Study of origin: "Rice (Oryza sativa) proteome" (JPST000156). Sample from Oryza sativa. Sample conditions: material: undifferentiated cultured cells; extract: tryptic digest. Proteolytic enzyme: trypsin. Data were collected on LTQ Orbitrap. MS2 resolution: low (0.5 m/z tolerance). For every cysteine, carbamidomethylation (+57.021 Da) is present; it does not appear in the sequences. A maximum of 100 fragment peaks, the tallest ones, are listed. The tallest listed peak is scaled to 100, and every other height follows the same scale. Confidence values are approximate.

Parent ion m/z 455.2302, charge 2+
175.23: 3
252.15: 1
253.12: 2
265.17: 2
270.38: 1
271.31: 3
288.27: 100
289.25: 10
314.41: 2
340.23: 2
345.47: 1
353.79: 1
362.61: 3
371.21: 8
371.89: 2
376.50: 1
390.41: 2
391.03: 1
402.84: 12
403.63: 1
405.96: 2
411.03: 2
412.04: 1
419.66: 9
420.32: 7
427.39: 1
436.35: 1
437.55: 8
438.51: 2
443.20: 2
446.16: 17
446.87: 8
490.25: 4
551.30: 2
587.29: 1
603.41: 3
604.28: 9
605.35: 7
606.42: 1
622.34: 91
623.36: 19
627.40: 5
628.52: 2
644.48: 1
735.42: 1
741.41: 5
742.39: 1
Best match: APNHSDLR
Assignment confidence: very high, 99%
Runners-up: none found
Precursor error: -0.6 ppm
Intensity explained: 76%
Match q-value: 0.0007
Protein: Uncharacterized protein (OsJ_25347, B9FUI2)
Residues: 1275-1282
Organism: Oryza sativa
Stretches of unproven order: S5-D6
Ion assignments: {"175.23": "y1", "288.27": "y2", "627.40": "y5", "314.41": "y5++", "741.41": "y6", "371.21": "y6++", "419.66": "y7++", "420.32": "b4", "622.34": "b6", "271.31": "y2-NH3", "265.17": "b3-H2O", "604.28": "b6-H2O", "446.16": "prec-H2O++", "623.36": "b6 isotope", "628.52": "y5 isotope", "742.39": "y6 isotope"}